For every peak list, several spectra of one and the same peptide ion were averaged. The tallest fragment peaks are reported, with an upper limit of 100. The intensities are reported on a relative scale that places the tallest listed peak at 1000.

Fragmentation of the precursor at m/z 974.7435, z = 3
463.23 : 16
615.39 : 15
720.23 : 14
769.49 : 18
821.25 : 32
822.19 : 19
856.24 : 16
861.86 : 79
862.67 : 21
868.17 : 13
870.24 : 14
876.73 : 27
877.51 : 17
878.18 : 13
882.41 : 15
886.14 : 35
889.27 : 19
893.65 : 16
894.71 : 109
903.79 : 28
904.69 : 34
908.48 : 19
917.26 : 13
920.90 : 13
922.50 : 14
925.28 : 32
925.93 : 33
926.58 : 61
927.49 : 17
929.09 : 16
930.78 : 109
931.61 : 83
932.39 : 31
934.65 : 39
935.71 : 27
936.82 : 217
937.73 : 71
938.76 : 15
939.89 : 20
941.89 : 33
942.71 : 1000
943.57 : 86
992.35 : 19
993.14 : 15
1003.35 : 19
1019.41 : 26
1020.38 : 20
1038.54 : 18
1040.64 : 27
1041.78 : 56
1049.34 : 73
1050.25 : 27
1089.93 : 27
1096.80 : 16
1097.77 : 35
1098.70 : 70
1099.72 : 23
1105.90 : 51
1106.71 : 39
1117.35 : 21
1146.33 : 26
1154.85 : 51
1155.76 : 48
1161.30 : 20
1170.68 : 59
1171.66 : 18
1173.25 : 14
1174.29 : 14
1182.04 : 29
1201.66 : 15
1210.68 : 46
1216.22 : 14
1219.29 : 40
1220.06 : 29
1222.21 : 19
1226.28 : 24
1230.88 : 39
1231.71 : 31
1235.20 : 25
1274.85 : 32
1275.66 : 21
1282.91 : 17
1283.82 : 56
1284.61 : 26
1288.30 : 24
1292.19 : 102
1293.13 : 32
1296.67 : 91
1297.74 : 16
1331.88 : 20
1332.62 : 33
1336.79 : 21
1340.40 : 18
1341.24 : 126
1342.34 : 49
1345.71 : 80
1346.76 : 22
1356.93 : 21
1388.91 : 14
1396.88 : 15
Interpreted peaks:
y9	1117.35
y9-H3PO4	1019.41
y9-H3PO4 13C	1020.38
Best hit: IENEELNNVESDKYKS[+79.9663]ENEDNDSK
Posterior probability: 50%
Alternatives: IENEELNNVES[+79.9663]DKYKSENEDNDSK, 25%; IENEELNNVESDKY[+79.9663]KSENEDNDSK, 15%; IENEELNNVESDKYKSENEDNDS[+79.9663]K, 10%
The doubt is over which residue is modified.

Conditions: Species sampled: Plasmodium falciparum. Frag. method: CID. Expect fragment mass errors of up to 0.5 m/z.